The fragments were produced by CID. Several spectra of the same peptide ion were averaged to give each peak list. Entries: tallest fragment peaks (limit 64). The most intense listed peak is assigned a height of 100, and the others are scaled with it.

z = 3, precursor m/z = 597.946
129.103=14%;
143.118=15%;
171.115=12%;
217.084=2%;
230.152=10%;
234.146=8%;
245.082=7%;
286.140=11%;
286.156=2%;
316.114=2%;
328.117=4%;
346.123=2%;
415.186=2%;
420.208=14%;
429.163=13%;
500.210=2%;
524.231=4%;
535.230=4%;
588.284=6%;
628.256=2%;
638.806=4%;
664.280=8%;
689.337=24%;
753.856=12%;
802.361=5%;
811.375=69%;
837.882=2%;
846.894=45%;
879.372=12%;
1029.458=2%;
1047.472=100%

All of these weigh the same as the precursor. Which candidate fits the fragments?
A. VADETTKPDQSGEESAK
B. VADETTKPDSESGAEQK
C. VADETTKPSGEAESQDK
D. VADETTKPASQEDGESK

Answer: D
The counts of b and y ions that match are 11 for A, 11 for B, 11 for C and 16 for D.

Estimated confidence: very high
Matched peaks: 1047.47 -> y(10), 811.38 -> y(15)++, 846.89 -> y(16)++, 689.34 -> y(13)++, 143.12 -> a(2), 420.21 -> y(4), 129.10 -> y(1)-H2O, 753.86 -> y(14)++, 171.12 -> b(2), 879.37 -> y(8), 286.14 -> b(3), 230.15 -> internal TK, 234.15 -> y(2), 664.28 -> y(6), 245.08 -> internal DE, 588.28 -> y(11)++, 802.36 -> y(15)-H2O++, 535.23 -> y(5), 328.12 -> internal DET-H2O, 638.81 -> y(12)++, 524.23 -> y(10)++, 1029.46 -> y(10)-H2O, 217.08 -> internal ES, 415.19 -> b(4), 628.26 -> internal PASQED, 316.11 -> internal ADE, 346.12 -> internal DET, 837.88 -> y(16)-H2O++